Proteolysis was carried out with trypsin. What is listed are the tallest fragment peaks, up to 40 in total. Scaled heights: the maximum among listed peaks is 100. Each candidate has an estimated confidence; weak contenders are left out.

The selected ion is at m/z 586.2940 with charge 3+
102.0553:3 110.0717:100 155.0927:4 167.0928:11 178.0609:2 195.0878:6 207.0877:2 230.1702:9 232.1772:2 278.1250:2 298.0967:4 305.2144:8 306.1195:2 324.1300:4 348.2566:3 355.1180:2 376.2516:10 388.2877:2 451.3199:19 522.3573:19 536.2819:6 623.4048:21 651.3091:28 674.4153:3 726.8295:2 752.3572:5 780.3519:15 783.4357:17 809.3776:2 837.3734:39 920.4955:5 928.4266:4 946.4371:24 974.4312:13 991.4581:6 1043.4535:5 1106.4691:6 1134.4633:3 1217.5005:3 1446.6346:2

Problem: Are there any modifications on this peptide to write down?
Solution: Yes. Mods: a TMTpro tag on the N-terminus, carbamidomethylation on C2, carbamidomethylation on C7 and a TMTpro tag on K10.

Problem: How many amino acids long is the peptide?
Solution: The peptide is 10 residues long.

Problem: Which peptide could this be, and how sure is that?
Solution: (tmtpro)-AC(cam)DEGHC(cam)TAK(tmtpro) (prob. 0.99)

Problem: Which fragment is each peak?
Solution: 451.32 = y1, 522.36 = y2, 623.40 = y3, 783.44 = y4, 920.50 = y5, 376.25 = b1, 536.28 = b2, 651.31 = b3, 780.35 = b4, 837.37 = b5, 974.43 = b6, 1134.46 = b7, 1217.50 = b8-H2O, 348.26 = a1, 752.36 = a4, 809.38 = a5, 946.44 = a6, 1106.47 = a7, 167.09 = int. GH-CO, 195.09 = int. GH, 298.10 = int. HC(cam), 306.12 = int. EGH-H2O, 324.13 = int. EGH, 355.12 = int. GHC(cam), 102.06 = immonium E, 110.07 = immonium H, 305.21 = whole tag

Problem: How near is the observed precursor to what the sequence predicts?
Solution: Using the theoretical m/z of 586.2916, one obtains an error of +4.1 ppm.

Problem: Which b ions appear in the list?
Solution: b1, b2, b3, b4, b5, b6 and b7.